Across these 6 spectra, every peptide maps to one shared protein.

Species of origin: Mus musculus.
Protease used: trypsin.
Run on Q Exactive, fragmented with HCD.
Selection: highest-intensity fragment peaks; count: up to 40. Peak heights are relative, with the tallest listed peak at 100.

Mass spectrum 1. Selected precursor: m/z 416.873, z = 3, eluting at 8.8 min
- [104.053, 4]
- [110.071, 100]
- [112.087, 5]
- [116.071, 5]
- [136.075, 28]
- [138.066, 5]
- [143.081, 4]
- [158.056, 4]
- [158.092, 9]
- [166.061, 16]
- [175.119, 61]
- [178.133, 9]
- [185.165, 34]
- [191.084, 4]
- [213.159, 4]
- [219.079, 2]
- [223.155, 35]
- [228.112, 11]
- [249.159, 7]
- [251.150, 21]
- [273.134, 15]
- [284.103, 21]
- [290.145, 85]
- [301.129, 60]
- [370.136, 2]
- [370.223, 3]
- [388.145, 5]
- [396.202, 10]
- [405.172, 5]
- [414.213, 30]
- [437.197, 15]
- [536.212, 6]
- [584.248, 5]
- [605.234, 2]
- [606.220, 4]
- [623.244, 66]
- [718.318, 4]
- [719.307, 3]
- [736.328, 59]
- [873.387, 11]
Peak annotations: y1+ (175.12); y2+ (290.15); y3+ (405.17); y4+ (536.21); y5+ (623.24); y6+ (736.33); y7+ (873.39); y7++ (437.20); b2+ (213.16); y1-NH3+ (158.09); y3-NH3+ (388.15); y5-H2O+ (605.23); y5-NH3+ (606.22); y6-H2O+ (718.32); y6-NH3+ (719.31); a2+ (185.17); int(SM-CO) (191.08); int(SM) (219.08); int(HI-CO) (223.16); int(HI) (251.15); int(YH-CO) (273.13); int(YH) (301.13); int(LYH) (414.21); immonium M (104.05); immonium H (110.07); immonium R-NH3 (112.09); immonium Y (136.08)
Best hit: VLYHISMDDR [confident]

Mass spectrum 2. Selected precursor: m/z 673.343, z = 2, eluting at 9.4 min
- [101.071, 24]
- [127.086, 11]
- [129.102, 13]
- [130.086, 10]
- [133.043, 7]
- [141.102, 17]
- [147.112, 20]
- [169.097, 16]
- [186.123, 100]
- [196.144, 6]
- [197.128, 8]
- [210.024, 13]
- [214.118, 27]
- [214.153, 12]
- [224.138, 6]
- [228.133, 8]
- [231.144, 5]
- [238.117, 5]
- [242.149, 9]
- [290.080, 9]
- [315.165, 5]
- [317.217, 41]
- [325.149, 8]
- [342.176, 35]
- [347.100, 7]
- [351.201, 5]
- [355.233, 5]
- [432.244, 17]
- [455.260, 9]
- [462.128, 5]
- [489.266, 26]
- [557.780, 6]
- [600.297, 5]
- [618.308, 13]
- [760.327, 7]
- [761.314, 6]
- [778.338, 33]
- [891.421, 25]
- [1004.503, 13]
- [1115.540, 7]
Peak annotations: y1+ (147.11); y3+ (317.22); y4+ (432.24); y5+ (489.27); y6+ (618.31); y7+ (778.34); y8+ (891.42); y9+ (1004.50); b2+ (214.12); b3+ (342.18); b4+ (455.26); y1-H2O+ (129.10); y1-NH3+ (130.09); y6-H2O+ (600.30); y7-H2O+ (760.33); y7-NH3+ (761.31); y10-NH3+ (1115.54); y10-H2O++ (557.78); b3-NH3+ (325.15); a2+ (186.12); int(QL-CO) (214.15); int(VQ) (228.13); int(QL) (242.15); int(C(cam)E) (290.08); int(C(cam)EG) (347.10); int(QLI) (355.23); int(C(cam)EGN(deam)) (462.13); immonium Q (101.07); immonium C(cam) (133.04)
Best hit: NVQLIC(cam)EGN(deam)GLK [confident]

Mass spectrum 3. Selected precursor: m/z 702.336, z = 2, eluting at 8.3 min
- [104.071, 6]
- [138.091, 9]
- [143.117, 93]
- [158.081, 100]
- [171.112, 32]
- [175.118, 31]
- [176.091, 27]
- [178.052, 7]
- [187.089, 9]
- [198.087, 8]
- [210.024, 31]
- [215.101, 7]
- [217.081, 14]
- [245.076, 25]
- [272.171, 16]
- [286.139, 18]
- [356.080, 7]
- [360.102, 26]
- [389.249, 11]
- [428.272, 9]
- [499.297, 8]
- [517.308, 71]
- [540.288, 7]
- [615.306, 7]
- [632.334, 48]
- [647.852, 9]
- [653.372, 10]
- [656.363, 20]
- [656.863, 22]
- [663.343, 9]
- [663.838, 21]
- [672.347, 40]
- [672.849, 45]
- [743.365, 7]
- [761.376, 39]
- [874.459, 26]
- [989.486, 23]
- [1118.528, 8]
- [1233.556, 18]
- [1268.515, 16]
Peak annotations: y1+ (175.12); y3+ (389.25); y4+ (517.31); y5+ (632.33); y6+ (761.38); y7+ (874.46); y8+ (989.49); y9+ (1118.53); y10+ (1233.56); b2+ (171.11); b3+ (286.14); y4-H2O+ (499.30); y5-NH3+ (615.31); y6-H2O+ (743.37); a2+ (143.12); int(VD) (215.10); int(DE-CO) (217.08); int(DE) (245.08); int(DED) (360.10)
Best hit: AVDEDLEN(deam)QTLR [confident]

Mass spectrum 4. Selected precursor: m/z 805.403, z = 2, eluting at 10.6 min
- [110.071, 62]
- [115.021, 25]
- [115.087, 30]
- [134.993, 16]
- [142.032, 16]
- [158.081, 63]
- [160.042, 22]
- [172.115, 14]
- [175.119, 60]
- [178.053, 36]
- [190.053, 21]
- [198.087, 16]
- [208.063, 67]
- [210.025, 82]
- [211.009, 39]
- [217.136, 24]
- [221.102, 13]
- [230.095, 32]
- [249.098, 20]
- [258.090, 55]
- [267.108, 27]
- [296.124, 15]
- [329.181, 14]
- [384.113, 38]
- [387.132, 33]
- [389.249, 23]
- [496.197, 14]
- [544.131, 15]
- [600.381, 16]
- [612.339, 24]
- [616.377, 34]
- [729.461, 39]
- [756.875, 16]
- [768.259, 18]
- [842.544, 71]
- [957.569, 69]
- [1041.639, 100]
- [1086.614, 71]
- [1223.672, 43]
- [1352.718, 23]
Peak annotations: y1+ (175.12); y3+ (389.25); y5+ (616.38); y6+ (729.46); y7+ (842.54); y8+ (957.57); y9+ (1086.61); y10+ (1223.67); y10++ (612.34); y11+ (1352.72); y12++ (756.88); b2+ (258.09); b3+ (387.13); b6+ (768.26); a2+ (230.10); int(EH-H2O) (249.10); int(EH) (267.11); int(NIT) (329.18); immonium H (110.07)
Best hit: PC(cam)EHEDLLNITLR [confident]

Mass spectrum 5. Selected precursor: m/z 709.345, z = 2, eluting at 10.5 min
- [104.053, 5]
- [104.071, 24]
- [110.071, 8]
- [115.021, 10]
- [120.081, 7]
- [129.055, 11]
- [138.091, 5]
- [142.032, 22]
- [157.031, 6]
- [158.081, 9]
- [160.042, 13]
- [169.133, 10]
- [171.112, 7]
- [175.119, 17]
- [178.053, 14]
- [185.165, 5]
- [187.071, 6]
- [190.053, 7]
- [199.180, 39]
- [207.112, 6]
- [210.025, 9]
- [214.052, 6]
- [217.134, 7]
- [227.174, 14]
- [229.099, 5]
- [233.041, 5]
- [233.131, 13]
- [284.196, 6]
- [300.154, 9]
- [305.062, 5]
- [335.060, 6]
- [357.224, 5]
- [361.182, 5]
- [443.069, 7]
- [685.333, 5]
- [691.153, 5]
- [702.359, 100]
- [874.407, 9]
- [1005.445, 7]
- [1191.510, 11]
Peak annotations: y1+ (175.12); y3+ (361.18); y6+ (702.36); y8+ (874.41); y9+ (1005.45); y11+ (1191.51); b2+ (227.17); b3+ (284.20); y6-NH3+ (685.33); a2+ (199.18); int(LG) (171.11); int(GE) (187.07); int(PM) (229.10); int(LGE) (300.15); immonium M (104.05)
Best hit: ILGEMGDPMLGER [confident]

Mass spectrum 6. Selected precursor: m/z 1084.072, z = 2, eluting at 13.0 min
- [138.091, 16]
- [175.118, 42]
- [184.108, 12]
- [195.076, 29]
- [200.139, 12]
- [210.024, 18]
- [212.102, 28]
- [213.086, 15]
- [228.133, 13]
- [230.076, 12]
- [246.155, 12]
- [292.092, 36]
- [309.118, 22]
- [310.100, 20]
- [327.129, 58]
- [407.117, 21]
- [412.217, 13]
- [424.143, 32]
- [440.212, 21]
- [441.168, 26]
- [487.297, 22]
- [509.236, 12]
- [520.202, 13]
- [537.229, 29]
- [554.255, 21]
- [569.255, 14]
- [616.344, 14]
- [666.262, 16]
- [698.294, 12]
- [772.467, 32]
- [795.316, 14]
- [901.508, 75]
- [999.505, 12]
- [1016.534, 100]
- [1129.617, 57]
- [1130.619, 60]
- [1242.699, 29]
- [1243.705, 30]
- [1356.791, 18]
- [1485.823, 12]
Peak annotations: y1+ (175.12); y2+ (246.16); y5+ (487.30); y8+ (772.47); y9+ (901.51); y10+ (1016.53); y11+ (1129.62); y12+ (1242.70); b2+ (212.10); b3+ (327.13); b4+ (441.17); b5+ (554.26); y10-NH3+ (999.51); b2-NH3+ (195.08); b3-H2O+ (309.12); b3-NH3+ (310.10); b4-NH3+ (424.14); b5-NH3+ (537.23); b7-NH3+ (795.32); a2+ (184.11); int(NL-CO) (200.14); int(PD) (213.09); int(NL) (228.13); int(DN) (230.08); int(PDNL) (440.21); int(PDNLE) (569.26); int(PDNLEE) (698.29); y11+ M+1 (1130.62); y12+ M+1 (1243.71)
Best hit: NPDNLEELLLN(deam)ETALGALAR [fairly confident]

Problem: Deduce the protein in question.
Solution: Kinesin-associated protein 3 (Kifap3, P70188).

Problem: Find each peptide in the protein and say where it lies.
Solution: ILGEMGDPMLGER (37-49), NPDNLEELLLNETALGALAR (162-181), AVDEDLENQTLR (247-258), PCEHEDLLNITLR (354-366), VLYHISMDDR (406-415), NVQLICEGNGLK (458-469).

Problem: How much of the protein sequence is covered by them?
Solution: 10%, that is 80 of 793 residues.